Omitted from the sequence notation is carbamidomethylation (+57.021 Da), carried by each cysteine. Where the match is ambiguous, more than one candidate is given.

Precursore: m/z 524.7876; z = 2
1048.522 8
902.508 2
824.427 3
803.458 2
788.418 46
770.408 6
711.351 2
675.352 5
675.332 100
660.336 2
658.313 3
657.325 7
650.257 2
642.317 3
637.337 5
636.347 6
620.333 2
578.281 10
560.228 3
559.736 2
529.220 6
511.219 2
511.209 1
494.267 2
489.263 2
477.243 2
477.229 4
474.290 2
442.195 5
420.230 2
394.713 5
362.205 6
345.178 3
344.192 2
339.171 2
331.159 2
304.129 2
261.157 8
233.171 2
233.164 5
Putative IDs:
#1 FIIPTDQSK, 0.99
Modified residues: none | Calculated monoisotopic mass: 1047.5601 Da | Share of listed intensity explained: 74% | Backbone bonds with an ion: 5 of 8 | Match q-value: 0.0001 | Source protein: DUF493 domain-containing protein (D1631_12670, A0A3M7THG5) | Location: 37-45 | Organism: Chryseobacterium nematophagum
Marked peaks:
1048.522 8 n/a
902.508 2 n/a
824.427 3 n/a
803.458 2 n/a
788.418 46 y7
770.408 6 y7-H2O
711.351 2 n/a
675.352 5 n/a
675.332 100 y6
660.336 2 n/a
658.313 3 y6-NH3
657.325 7 y6-H2O
650.257 2 n/a
642.317 3 n/a
637.337 5 n/a
636.347 6 n/a
620.333 2 n/a
578.281 10 y5
560.228 3 n/a
559.736 2 n/a
529.220 6 n/a
511.219 2 n/a
511.209 1 n/a
494.267 2 n/a
489.263 2 n/a
477.243 2 n/a
477.229 4 y4
474.290 2 n/a
442.195 5 internal PTDQ
420.230 2 n/a
394.713 5 y7++
362.205 6 y3
345.178 3 y3-NH3
344.192 2 y3-H2O
339.171 2 n/a
331.159 2 n/a
304.129 2 n/a
261.157 8 b2
233.171 2 n/a
233.164 5 a2

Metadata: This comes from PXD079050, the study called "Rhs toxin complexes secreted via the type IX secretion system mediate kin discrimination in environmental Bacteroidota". The sample under study is from Chryseobacterium nematophagum. Overnight culture supernatants were filtered and proteins precipitated with TCA, then digested with trypsin by FASP. Peptides were run by nanoLC on a C18 Aurora column coupled to a timsTOF HT in DDA-PASEF mode. Sample details: material: culture supernatant (secreted proteins); genotype: wild type; time: overnight culture; extract: TCA precipitation. Enzyme: trypsin. Run on timsTOF HT.